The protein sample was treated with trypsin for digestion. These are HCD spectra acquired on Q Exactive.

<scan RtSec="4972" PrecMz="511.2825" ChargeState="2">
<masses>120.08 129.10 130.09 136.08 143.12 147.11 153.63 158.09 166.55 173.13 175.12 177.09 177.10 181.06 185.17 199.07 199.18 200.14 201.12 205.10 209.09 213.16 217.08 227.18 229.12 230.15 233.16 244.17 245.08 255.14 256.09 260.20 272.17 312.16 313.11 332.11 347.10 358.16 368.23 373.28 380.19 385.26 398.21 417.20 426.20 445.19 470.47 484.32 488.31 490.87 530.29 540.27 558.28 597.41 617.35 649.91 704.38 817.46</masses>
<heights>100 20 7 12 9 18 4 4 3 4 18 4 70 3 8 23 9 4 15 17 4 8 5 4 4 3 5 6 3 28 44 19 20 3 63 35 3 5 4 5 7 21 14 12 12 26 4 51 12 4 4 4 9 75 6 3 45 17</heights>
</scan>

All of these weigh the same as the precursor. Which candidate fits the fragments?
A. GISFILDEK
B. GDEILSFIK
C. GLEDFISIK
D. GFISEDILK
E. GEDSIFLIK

Candidate D. Match counts for b and y ions: 2 for A, 2 for B, 2 for C, 8 for D and 3 for E.

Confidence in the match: 0.99
Peak identities: 120.08 (imm. F) | 129.10 (y1-H2O) | 130.09 (y1-NH3) | 147.11 (y1) | 177.10 (a2) | 205.10 (b2) | 260.20 (y2) | 332.11 (internal-SED) | 358.16 (internal-EDI) | 373.28 (y3) | 445.19 (internal-ISED) | 488.31 (y4) | 617.35 (y5) | 704.38 (y6) | 817.46 (y7)